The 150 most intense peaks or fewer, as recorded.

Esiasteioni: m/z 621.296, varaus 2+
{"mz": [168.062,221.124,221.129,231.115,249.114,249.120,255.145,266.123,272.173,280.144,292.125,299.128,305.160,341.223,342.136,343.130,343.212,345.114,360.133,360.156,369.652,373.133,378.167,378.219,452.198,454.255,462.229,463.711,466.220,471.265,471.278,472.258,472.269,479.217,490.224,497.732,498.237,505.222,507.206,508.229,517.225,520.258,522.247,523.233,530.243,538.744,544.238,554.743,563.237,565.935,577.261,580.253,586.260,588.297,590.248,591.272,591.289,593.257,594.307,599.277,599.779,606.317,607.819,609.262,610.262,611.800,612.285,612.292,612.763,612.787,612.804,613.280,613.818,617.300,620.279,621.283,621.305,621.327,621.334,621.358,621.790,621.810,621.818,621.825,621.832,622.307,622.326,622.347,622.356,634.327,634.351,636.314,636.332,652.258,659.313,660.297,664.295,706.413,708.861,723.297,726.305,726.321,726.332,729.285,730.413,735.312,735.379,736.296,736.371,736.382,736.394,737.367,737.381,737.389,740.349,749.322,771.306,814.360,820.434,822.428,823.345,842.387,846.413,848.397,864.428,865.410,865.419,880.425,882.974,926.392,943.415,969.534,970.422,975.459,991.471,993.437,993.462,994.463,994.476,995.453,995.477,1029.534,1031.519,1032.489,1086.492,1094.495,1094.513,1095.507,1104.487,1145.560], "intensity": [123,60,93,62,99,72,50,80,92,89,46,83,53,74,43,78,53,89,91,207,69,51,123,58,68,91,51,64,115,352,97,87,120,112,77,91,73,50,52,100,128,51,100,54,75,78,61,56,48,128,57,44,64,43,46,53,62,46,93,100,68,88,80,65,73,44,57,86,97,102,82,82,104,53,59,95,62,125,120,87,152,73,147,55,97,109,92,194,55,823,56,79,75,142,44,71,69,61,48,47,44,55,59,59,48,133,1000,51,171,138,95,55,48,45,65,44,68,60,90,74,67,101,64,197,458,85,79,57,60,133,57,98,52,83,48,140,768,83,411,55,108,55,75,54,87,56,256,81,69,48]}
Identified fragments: 272.173 -> y2 +PR; 343.212 -> y3 +A; 471.265 -> y4 +Q; 634.327 -> y5 +Y; 735.379 -> y6 +T; 864.428 -> y7 +E; 993.462 -> y8 +E; 1094.513 -> y9 +T; 249.120 -> b2 +FT; 378.167 -> b3 +E; 507.206 -> b4 +E; 771.306 -> b6 +TY; 970.422 -> b8 +QA; 255.145 -> y2-NH3; 617.300 -> y5-NH3; 846.413 -> y7-H2O; 975.459 -> y8-H2O; 538.744 -> y9-H2O^2; 231.115 -> b2-H2O; 360.156 -> b3-H2O; 590.248 -> b5-H2O; 221.129 -> a2; 479.217 -> a4; 612.285 -> precursor-H2O^2; 612.787 -> precursor-NH3^2; 472.269 -> y4 M+1; 736.382 -> y6 M+1; 737.381 -> y6 M+2; 994.463 -> y8 M+1; 1095.507 -> y9 M+1
Peptide matches:
1. FTEETYQAPR | 99%
Calculated monoisotopic mass: 1240.5724 Da
Matched intensity: 37%
Backbone bonds with an ion: 8 of 9
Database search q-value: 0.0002
Residues the ladder does not order: P9-R10

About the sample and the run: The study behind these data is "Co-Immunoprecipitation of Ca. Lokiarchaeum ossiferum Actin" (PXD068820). Organism(s): Candidatus Lokiarchaeum ossiferum. Sample details: material: formaldehyde-crosslinked cell lysate; treatment: anti-Lokiactin antibody pull-down; extract: immunoprecipitation, on-bead digest. Protease used: trypsin. Acquired on timsTOF HT.